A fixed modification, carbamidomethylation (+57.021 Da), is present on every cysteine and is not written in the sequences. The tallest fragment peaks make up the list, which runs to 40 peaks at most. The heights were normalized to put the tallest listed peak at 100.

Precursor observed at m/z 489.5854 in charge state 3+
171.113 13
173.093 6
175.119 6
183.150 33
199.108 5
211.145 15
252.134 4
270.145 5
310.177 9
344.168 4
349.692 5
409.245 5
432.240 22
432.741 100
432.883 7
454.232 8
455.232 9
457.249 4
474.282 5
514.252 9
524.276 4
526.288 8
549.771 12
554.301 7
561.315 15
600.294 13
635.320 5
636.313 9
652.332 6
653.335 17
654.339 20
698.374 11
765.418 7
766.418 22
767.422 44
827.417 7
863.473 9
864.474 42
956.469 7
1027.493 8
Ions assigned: 175.119 (y1 +R) | 474.282 (y3 +LW) | 561.315 (y4 +S) | 698.374 (y5 +H) | 349.692 (y5++) | 827.417 (y6 +E) | 1027.493 (y8 +AE) | 514.252 (y8++) | 549.771 (y9++ +A) | 600.294 (y10++ +T) | 432.883 (y11+++ +P) | 171.113 (b2 +GI) | 252.134 (PTA-H2O internal) | 270.145 (PTA internal)
Top hit: GIPTAAEEHSLWR [0.99]
Elemental formula: C65H99N19O20; Calculated mass: 1465.7314 Da; Mass error: +2.0 ppm; Matched intensity: 22%; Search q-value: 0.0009

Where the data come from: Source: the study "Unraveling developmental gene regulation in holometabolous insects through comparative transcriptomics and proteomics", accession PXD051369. The analysed material came from Bombyx mori. Developmental time course of the silkworm Bombyx mori covering egg, larval, pupal and adult stages, profiled by paired proteomics and 3' RNA-seq from the same whole-animal samples. Five pooled replicates per timepoint were measured by label-free single-shot proteomics to characterise stage-specific protein dynamics and compare them with transcripts and with Drosophila melanogaster. Recorded for this sample: material: whole animal; time: pupa, day 3 post-pupation; stage: pupa. Protease: trypsin. Instrument: Orbitrap Exploris 480 (fragmentation by HCD).